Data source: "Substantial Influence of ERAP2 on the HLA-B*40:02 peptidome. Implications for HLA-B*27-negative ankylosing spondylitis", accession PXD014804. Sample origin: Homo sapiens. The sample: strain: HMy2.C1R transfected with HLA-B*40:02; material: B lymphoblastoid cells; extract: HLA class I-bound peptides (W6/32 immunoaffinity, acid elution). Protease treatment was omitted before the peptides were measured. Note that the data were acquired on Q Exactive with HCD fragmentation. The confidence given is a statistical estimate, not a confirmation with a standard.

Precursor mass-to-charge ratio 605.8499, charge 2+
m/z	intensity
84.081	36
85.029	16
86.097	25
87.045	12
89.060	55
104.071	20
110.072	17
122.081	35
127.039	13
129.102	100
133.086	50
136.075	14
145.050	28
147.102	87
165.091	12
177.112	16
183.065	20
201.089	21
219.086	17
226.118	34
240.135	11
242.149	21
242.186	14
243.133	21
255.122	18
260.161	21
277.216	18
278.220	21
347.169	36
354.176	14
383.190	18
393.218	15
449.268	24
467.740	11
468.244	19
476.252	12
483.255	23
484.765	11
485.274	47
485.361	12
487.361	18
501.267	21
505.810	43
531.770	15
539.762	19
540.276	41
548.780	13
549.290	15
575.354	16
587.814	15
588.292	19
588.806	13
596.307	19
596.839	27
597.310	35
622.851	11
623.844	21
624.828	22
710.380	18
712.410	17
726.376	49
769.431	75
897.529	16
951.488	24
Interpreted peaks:
575.354 y5
712.410 y6 +H
769.431 y7 +G
897.529 y8 +K
449.268 y8²⁺
505.810 y9²⁺ +L
201.089 b2 +AE
596.839 prec-H2O²⁺
84.081 imm. K-NH3
86.097 imm. L/I
110.072 imm. H
Ranking:
- AELKGHTSRVL - 99%
PTMs: none
Monoisotopic mass: 1209.6830 Da
Precursor mass error: +1.9 ppm
Share of listed intensity explained: 20%
Bond coverage: 5 of 10
Protein: Cell division cycle protein 20 homolog (CDC20, Q12834)
Species: Homo sapiens
Neutral mass: 1209.685 Da